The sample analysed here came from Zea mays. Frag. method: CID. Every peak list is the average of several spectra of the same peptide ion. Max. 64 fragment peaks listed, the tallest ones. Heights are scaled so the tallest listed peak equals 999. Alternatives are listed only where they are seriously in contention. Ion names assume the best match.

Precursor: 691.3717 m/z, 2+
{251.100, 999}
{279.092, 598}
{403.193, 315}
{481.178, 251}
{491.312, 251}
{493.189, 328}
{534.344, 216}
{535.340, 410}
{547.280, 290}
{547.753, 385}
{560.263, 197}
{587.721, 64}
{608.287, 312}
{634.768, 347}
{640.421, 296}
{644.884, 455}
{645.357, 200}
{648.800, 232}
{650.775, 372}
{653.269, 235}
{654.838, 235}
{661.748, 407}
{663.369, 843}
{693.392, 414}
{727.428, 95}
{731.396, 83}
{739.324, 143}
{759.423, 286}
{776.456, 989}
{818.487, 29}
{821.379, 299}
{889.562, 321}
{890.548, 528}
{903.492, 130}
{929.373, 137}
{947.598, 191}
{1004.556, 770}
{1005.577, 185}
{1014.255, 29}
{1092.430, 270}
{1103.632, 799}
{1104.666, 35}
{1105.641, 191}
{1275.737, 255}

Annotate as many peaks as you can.
534.344: y4
663.369: y5 +E
776.456: y6 +L
889.562: y7 +I
1004.556: y8 +D
1103.632: y9 +V
279.092: b2 +DY
493.189: b4 +VD
645.357: y5-H2O
759.423: y6-NH3
251.100: a2
1005.577: y8 iso1

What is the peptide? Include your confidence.
DYVDILEFLVR
Probability correct: 0.99

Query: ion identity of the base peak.
At m/z 251.100: a2, corresponding to the first 2 residues (DY), charge 1+, minus CO.

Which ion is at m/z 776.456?
m/z 776.456 is y6: the last 6 residues (LEFLVR), charge 1+.

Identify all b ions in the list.
b2 and b4.

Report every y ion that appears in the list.
y4, y5, y6, y7, y8 and y9.